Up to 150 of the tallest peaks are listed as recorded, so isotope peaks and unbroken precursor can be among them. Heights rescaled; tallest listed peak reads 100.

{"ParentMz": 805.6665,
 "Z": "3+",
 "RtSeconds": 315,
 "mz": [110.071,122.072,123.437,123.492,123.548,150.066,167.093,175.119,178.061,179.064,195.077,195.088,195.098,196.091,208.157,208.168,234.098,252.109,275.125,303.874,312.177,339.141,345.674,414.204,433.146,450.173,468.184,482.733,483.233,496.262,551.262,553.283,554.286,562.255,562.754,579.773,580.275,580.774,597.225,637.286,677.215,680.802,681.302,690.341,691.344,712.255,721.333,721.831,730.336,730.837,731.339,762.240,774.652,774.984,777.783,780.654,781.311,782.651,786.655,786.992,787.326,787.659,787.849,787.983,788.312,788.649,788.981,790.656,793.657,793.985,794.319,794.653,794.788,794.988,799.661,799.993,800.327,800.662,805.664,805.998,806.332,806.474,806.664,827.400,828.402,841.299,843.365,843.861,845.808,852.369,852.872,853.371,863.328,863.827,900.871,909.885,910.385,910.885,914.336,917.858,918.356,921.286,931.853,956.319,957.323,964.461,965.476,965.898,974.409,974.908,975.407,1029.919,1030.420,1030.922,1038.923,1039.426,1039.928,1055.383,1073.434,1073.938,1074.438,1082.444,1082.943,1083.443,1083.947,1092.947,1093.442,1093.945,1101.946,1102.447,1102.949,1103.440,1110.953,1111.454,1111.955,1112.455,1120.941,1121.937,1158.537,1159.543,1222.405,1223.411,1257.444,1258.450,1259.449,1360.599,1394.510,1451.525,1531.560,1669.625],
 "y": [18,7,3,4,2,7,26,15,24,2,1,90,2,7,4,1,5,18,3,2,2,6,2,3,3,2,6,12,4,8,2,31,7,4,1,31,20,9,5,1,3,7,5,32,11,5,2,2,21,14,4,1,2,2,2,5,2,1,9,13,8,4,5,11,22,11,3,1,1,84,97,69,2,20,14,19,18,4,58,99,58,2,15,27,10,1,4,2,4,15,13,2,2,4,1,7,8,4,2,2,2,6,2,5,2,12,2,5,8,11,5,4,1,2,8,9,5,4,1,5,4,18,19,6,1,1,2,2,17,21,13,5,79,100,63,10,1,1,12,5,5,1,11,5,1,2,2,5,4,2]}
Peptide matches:
1) GHGSEEDEDVSDGHHHHGPSHR - 99%
Modifications: none
Elemental formula: C96H135N37O38
Mass error: +0.3 ppm
Intensity explained: 75%
Source protein: Sarcoplasmic reticulum histidine-rich calcium-binding protein (HRC, P23327)
Position in protein: 218-239
Organism: Homo sapiens
Measured neutral mass: 2413.978 Da
Order not shown by the fragments: P19-S20
Peaks accounted for: 1111.454 is y20^2 isotope; 805.998 is parent^3 isotope; 195.088 is b2; 1110.953 is y20^2; 1111.955 is y20^2 2nd isotope; 806.332 is parent^3 2nd isotope; 805.664 is parent^3; 690.341 is y6; 579.773 is y10^2; 553.283 is y5; 827.400 is y7; 167.093 is a2; 730.336 is y13^2; 1102.447 is y20-18^2 isotope; 580.275 is y10^2 isotope; 1082.943 is y19^2 isotope; 799.993 is parent-18^3 isotope; 1082.444 is y19^2; 110.071 is imm H; 252.109 is b3; 800.327 is parent-18^3 2nd isotope; 1101.946 is y20-18^2; 175.119 is y1; 806.664 is parent^3 3rd isotope; 852.369 is y15^2; 730.837 is y13^2 isotope; 799.661 is parent-18^3; 852.872 is y15^2 isotope; 1102.949 is y20-18^2 2nd isotope; 786.992 is y21^3 isotope; 482.733 is y8^2; 964.461 is y8; 1158.537 is y10; 974.908 is y17^2 isotope; 691.344 is y6 isotope; 1257.444 is b12; 828.402 is y7 isotope; 1112.455 is y20^2 3rd isotope; 1039.426 is y18^2 isotope; 786.655 is y21^3; 580.774 is y10^2 2nd isotope; 910.385 is y16^2 isotope; 1038.923 is y18^2; 787.326 is y21^3 2nd isotope; 974.409 is y17^2; 496.262 is y4; 909.885 is y16^2; 680.802 is y12^2; 196.091 is b2 isotope; 554.286 is y5 isotope; 1083.443 is y19^2 2nd isotope; 339.141 is b4; 468.184 is b5; 712.255 is b7; 1039.928 is y18^2 2nd isotope; 956.319 is b9; 787.849 is y14^2; 597.225 is b6; 975.407 is y17^2 2nd isotope; 681.302 is y12^2 isotope; 1258.450 is b12 isotope; 965.898 is y17-17^2; 234.098 is b3-18; 1451.525 is b14; 1159.543 is y10 isotope; 1073.938 is y19-17^2; 731.339 is y13^2 2nd isotope; 910.885 is y16^2 2nd isotope; 800.662 is parent-18^3 3rd isotope; 863.827 is b16^2 isotope; 843.365 is y15-18^2; 483.233 is y8^2 isotope; 787.659 is y21^3 3rd isotope; 1029.919 is y18-18^2; 1074.438 is y19-17^2 isotope; 1055.383 is b10; 414.204 is y7^2; 275.125 is int. HH; 312.177 is y2; 721.831 is y13-18^2 isotope; 863.328 is b16^2; 853.371 is y15^2 2nd isotope; 345.674 is y6^2; 843.861 is y15-18^2 isotope; 957.323 is b9 isotope; 551.262 is y9^2; 931.853 is b17^2; 1030.922 is y18-18^2 2nd isotope; 1360.599 is y12; 721.333 is y13-18^2; 450.173 is b5-18; 1073.434 is y19-18^2; 1120.941 is b21^2; 1030.420 is y18-18^2 isotope; 1259.449 is b12 2nd isotope; 1083.947 is y19^2 3rd isotope; 637.286 is y11^2; 900.871 is y16-18^2; 841.299 is b8

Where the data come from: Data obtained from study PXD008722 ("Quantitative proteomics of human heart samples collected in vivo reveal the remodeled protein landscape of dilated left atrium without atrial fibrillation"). The biological material was derived from Homo sapiens. Experimental condition: material: right atrium biopsy; clinical group: mitral valve regurgitation; fraction: 5. enzyme=trypsin. Precursors were fragmented using HCD; instrument: Q Exactive.